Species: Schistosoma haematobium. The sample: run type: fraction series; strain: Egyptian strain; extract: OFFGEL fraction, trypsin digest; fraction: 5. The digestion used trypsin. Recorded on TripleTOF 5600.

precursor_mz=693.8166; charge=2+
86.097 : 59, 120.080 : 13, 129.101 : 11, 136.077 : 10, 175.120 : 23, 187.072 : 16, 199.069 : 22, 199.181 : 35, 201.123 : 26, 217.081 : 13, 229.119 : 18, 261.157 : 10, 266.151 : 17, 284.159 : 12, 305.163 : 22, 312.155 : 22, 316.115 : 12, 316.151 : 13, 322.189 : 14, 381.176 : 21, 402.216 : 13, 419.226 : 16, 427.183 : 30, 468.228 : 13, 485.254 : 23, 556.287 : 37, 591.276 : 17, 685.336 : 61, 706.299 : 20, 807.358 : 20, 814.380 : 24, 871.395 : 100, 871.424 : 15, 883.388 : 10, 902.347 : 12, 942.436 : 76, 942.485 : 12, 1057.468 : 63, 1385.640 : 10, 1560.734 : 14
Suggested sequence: ESLDAGEEAYFR
Estimated probability: 99%
Mods: none
Formula: C60H87N15O23
Stretches of unproven order: E1-S2
Peaks accounted for:
mz,ion
86.097,imm L/I
120.080,imm F
136.077,imm Y
175.120,y1
187.072,internal DA
199.069,b2-H2O
201.123,internal SL
217.081,b2
229.119,internal LD
305.163,y2-NH3
312.155,b3-H2O
316.115,internal GEE
316.151,internal SLD
322.189,y2
427.183,b4-H2O
468.228,y3-NH3
485.254,y3
556.287,y4
685.336,y5
814.380,y6
871.395,y7
942.436,y8
1057.468,y9